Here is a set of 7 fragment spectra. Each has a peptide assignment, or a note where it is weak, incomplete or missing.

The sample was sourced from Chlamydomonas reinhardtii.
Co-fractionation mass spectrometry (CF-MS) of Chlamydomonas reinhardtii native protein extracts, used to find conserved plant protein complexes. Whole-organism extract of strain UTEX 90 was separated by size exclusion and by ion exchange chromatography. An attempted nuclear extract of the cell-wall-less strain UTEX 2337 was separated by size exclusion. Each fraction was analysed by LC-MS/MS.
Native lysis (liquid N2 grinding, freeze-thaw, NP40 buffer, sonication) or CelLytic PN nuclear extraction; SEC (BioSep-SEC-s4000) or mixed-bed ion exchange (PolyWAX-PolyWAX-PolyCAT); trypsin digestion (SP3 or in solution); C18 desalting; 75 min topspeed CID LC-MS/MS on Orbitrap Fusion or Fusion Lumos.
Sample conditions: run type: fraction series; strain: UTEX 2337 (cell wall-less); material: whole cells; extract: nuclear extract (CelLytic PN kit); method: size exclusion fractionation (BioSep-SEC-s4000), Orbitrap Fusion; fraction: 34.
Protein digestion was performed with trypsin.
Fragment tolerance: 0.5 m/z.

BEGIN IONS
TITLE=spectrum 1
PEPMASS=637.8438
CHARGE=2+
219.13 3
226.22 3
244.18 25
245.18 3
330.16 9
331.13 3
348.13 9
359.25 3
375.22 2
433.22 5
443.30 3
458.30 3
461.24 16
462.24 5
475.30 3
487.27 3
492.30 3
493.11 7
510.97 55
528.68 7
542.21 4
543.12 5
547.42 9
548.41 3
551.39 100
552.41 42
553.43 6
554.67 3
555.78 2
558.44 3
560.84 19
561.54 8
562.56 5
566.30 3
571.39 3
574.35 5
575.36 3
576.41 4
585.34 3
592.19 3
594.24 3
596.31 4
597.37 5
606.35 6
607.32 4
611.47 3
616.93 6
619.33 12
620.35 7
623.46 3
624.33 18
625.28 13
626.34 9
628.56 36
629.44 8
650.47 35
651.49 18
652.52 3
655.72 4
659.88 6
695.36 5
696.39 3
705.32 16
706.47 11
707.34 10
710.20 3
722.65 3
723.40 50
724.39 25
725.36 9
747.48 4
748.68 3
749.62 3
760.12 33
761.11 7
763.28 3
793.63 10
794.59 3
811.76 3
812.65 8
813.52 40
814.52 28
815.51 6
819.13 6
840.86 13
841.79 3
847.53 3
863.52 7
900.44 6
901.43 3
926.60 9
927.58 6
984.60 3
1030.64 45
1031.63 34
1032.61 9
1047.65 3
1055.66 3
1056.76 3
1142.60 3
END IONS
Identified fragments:
| m/z | ion |
|---|---|
| 244.18 | y2 |
| 551.39 | y5 |
| 650.47 | y6 |
| 813.52 | y7 |
| 926.60 | y8 |
| 1055.66 | y9 |
| 1142.60 | y10 |
| 219.13 | b2 |
| 348.13 | b3 |
| 461.24 | b4 |
| 624.33 | b5 |
| 723.40 | b6 |
| 1030.64 | b9 |
| 226.22 | y2-H2O |
| 330.16 | b3-H2O |
| 443.30 | b4-H2O |
| 606.35 | b5-H2O |
| 705.32 | b6-H2O |
| 433.22 | a4 |
| 596.31 | a5 |
| 695.36 | a6 |
| 628.56 | precursor-H2O(2+) |
| 462.24 | b4+i |
| 552.41 | y5+i |
| 651.49 | y6+i |
| 724.39 | b6+i |
| 927.58 | y8+i |
| 1031.63 | b9+i |
Best hit: MSELYVPPIPK selected as M+1
Confidence: 99%
Other possibilities: none found
Theoretical neutral mass: 1272.6788 Da
Neutral mass: 1273.673 Da (M+1 peak)

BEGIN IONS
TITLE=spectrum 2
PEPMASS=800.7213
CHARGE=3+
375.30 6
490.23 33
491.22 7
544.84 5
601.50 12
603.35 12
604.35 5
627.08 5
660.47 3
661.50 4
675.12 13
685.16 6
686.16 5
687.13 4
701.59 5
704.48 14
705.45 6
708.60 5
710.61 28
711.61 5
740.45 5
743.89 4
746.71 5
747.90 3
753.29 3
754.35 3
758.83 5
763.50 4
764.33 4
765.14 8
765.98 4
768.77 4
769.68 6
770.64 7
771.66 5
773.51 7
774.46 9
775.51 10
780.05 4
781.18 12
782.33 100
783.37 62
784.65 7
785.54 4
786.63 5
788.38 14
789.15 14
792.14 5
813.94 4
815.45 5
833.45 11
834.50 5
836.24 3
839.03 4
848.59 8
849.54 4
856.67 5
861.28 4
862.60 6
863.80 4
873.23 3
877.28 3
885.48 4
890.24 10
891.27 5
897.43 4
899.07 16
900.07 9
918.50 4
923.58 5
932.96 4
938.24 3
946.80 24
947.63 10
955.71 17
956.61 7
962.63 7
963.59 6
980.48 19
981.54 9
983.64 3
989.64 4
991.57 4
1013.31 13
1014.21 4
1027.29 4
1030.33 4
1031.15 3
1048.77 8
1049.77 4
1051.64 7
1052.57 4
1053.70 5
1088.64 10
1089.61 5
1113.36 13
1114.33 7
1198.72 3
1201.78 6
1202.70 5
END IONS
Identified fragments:
| m/z | ion |
|---|---|
| 375.30 | y3 |
| 490.23 | y4 |
| 603.35 | y5 |
| 704.48 | y6 |
| 833.45 | y7 |
| 980.48 | y8 |
| 1051.64 | y9 |
| 918.50 | b8 |
| 1088.64 | b10 |
| 601.50 | b11(2+) |
| 675.12 | b12(2+) |
| 710.61 | b13(2+) |
| 848.59 | b15(2+) |
| 899.07 | b16(2+) |
| 955.71 | b17(2+) |
| 1013.31 | b18(2+) |
| 1113.36 | b20(2+) |
| 815.45 | y7-H2O |
| 491.22 | y4+i |
| 604.35 | y5+i |
| 705.45 | y6+i |
| 834.50 | y7+i |
| 981.54 | y8+i |
| 1052.57 | y9+i |
| 1089.61 | b10+i |
Best hit: DLTKDESEAVLFAFETLDAER selected as M+1
Confidence: 99%
Other possibilities: none found
Theoretical neutral mass: 2398.1540 Da
Neutral mass: 2399.142 Da (M+1 peak)

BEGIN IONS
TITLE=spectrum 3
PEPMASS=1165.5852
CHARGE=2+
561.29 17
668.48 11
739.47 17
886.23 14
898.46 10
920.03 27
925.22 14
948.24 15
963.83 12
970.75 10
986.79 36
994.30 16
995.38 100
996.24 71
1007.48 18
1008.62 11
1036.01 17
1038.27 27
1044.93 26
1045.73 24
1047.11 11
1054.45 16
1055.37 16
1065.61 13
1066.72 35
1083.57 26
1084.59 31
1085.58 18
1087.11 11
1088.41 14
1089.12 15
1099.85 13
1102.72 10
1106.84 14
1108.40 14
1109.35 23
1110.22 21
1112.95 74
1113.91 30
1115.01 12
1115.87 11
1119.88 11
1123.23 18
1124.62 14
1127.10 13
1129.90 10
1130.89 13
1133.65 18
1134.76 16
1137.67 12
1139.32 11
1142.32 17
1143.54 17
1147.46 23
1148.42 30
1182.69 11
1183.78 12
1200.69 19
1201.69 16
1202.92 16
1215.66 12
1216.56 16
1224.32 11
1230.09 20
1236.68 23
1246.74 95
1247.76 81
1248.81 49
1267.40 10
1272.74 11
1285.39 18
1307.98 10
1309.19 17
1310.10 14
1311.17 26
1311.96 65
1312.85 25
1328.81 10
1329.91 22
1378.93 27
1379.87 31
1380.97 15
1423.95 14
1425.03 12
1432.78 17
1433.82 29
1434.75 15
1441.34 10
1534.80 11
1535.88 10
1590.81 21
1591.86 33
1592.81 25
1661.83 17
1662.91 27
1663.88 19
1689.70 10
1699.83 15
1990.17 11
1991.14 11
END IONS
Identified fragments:
| m/z | ion |
|---|---|
| 561.29 | y5 |
| 1007.48 | y8 |
| 1246.74 | y11 |
| 1432.78 | y12 |
| 1590.81 | y14 |
| 1661.83 | y15 |
| 995.38 | y18(2+) |
| 668.48 | b6 |
| 739.47 | b7 |
| 1083.57 | b10 |
| 1065.61 | b10-H2O |
| 1008.62 | y8+i |
| 1247.76 | y11+i |
Best hit: LQVPMVAGTWPAAWM(+15.99)LPTTDK selected as M+1
Confidence: 55%
Other possibilities: another sequence or form (45%)
Neutral mass: 2329.156 Da (M+1 peak)

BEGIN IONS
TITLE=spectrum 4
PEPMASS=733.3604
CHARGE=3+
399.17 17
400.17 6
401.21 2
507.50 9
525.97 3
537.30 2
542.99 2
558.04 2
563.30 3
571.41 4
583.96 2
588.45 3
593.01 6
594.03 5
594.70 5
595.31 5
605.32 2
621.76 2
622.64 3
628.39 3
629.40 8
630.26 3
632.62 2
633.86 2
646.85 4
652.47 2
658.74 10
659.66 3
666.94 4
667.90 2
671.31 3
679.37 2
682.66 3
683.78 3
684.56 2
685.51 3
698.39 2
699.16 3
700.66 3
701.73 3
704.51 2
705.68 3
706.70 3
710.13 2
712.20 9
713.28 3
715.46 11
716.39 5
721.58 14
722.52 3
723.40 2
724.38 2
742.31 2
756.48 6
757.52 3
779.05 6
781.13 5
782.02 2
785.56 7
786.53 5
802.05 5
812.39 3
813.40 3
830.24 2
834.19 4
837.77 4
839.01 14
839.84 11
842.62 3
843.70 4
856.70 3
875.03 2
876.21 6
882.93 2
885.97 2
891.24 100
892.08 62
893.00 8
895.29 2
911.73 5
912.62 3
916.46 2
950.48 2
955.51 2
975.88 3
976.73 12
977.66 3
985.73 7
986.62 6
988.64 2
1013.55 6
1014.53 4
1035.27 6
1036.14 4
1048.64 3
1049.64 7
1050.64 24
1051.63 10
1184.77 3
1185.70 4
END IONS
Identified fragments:
| m/z | ion |
|---|---|
| 595.31 | y5 |
| 742.31 | y6 |
| 916.46 | y8 |
| 1013.55 | y9 |
| 507.50 | y9(2+) |
| 721.58 | y13(2+) |
| 756.48 | b7 |
| 399.17 | a4 |
| 757.52 | b7+i |
| 1014.53 | y9+i |
Best hit: KKVASEIPDDTPSSFADFSR selected as M+1
Confidence: 90%
Other possibilities: none found
Theoretical neutral mass: 2196.0699 Da
Neutral mass: 2197.059 Da (M+1 peak)

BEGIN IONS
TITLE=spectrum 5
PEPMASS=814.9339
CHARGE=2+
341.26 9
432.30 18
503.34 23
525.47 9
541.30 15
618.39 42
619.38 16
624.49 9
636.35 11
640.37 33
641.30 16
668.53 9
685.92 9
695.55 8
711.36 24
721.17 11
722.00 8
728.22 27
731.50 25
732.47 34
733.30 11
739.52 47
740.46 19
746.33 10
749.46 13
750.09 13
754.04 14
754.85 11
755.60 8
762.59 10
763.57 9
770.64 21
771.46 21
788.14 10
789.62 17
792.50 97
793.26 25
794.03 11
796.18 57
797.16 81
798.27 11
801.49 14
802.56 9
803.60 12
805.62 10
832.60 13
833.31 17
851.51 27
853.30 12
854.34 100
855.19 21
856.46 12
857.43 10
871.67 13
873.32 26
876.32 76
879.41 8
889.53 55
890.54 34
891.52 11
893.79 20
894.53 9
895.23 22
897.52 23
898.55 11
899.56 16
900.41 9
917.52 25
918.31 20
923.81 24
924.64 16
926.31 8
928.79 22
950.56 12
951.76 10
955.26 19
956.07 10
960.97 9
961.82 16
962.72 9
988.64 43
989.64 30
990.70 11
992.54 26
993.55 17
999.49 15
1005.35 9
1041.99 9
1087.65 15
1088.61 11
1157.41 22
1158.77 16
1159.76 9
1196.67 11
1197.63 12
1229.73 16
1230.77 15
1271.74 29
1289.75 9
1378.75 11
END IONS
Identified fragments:
| m/z | ion |
|---|---|
| 432.30 | y4 |
| 503.34 | y5 |
| 618.39 | y6 |
| 731.50 | y7 |
| 889.53 | y9 |
| 988.64 | y10 |
| 1087.65 | y11 |
| 1158.77 | y12 |
| 1229.73 | y13 |
| 541.30 | b6 |
| 640.37 | b7 |
| 739.52 | b8 |
| 897.52 | b10 |
| 1196.67 | b13 |
| 801.49 | y8-NH3 |
| 792.50 | b9-H2O |
| 1378.75 | b15-H2O |
| 805.62 | precursor-H2O(2+) |
| 619.38 | y6+i |
| 641.30 | b7+i |
| 740.46 | b8+i |
| 802.56 | y8-NH3+i |
| 890.54 | y9+i |
| 898.55 | b10+i |
| 989.64 | y10+i |
| 1088.61 | y11+i |
| 1159.76 | y12+i |
| 1230.77 | y13+i |
Best hit: DPSVAAVVASLDASLGR selected as M+1
Confidence: 99%
Other possibilities: none found
Theoretical neutral mass: 1626.8577 Da
Neutral mass: 1627.853 Da (M+1 peak)

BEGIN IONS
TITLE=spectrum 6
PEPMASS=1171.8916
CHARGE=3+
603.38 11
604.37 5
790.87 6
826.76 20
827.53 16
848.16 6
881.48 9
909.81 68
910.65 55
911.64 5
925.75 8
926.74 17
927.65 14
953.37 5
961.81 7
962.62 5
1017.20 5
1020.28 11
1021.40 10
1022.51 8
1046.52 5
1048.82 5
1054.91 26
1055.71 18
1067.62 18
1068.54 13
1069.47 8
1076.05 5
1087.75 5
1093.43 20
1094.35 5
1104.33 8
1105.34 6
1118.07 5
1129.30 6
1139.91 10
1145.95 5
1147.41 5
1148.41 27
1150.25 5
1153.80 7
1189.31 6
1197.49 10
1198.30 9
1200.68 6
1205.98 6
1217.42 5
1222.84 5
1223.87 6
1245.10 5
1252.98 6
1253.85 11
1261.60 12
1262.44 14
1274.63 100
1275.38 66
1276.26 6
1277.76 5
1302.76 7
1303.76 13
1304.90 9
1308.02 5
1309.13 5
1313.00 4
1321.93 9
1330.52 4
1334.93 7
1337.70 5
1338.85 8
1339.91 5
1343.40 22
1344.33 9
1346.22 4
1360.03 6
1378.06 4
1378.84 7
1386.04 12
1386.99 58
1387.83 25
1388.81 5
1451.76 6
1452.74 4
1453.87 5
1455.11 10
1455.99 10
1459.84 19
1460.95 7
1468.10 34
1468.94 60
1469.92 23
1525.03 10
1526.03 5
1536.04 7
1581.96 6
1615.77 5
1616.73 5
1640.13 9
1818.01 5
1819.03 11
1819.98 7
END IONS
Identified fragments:
| m/z | ion |
|---|---|
| 603.38 | y5 |
| 881.48 | y7 |
| 1067.62 | y8 |
| 1337.70 | y11 |
| 1197.49 | y20(2+) |
| 1261.60 | y21(2+) |
| 1343.40 | y22(2+) |
| 1386.99 | y23(2+) |
| 1468.10 | y24(2+) |
| 1525.03 | y25(2+) |
| 1581.96 | y26(2+) |
| 1093.43 | y27(3+) |
| 1217.42 | b10 |
| 1455.11 | b24(2+) |
| 1054.91 | y17(2+) or y26(3+) |
| 1148.41 | y19(2+) or y9-H2O |
| 604.37 | y5+i |
| 1068.54 | y8+i |
Best hit: AYDNLYSYQVSVWKVDKN(+0.98)GNVWYDVNNTR selected as M+2
Confidence: 80%
Other possibilities: AYDNLYSYQVSVWKVDKNGN(+0.98)VWYDVNNTR selected as M+2 (10%)
Neutral mass: 3512.653 Da (M+2 peak)

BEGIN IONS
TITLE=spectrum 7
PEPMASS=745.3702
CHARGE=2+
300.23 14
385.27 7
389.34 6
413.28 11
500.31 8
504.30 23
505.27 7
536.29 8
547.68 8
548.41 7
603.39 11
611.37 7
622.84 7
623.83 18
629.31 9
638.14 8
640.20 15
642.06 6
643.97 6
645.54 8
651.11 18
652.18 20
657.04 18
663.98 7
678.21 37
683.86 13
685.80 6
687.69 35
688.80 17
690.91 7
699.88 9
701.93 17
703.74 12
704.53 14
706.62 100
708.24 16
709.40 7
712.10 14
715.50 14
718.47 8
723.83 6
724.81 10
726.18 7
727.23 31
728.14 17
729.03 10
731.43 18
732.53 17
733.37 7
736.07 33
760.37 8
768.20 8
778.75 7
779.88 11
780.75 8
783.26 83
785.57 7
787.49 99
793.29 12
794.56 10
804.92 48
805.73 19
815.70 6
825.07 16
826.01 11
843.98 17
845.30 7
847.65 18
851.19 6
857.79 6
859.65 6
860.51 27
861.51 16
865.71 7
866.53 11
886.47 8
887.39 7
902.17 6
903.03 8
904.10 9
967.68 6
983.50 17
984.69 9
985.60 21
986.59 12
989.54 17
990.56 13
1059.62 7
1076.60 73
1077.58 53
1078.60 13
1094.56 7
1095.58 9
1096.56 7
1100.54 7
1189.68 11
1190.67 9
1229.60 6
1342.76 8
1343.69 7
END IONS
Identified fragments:
| m/z | ion |
|---|---|
| 389.34 | y3 |
| 504.30 | y4 |
| 603.39 | y5 |
| 731.43 | y6 |
| 860.51 | y7 |
| 989.54 | y8 |
| 1076.60 | y9 |
| 1189.68 | y10 |
| 652.18 | y11(2+) |
| 300.23 | b3 |
| 413.28 | b4 |
| 500.31 | b5 |
| 629.31 | b6 |
| 886.47 | b8 |
| 985.60 | b9 |
| 1100.54 | b10 |
| 1229.60 | b11 |
| 1342.76 | b12 |
| 1059.62 | y9-NH3 |
| 611.37 | b6-H2O |
| 967.68 | b9-H2O |
| 385.27 | a4 |
| 736.07 | precursor-H2O(2+) |
| 505.27 | y4+i |
| 861.51 | y7+i |
| 986.59 | b9+i |
| 990.56 | y8+i |
| 1077.58 | y9+i |
| 1190.67 | y10+i |
| 1343.69 | b12+i |
Best hit: ADLLSEEQVDELK selected as M+1
Confidence: 99%
Other possibilities: none found
Theoretical neutral mass: 1487.7355 Da
Neutral mass: 1488.726 Da (M+1 peak)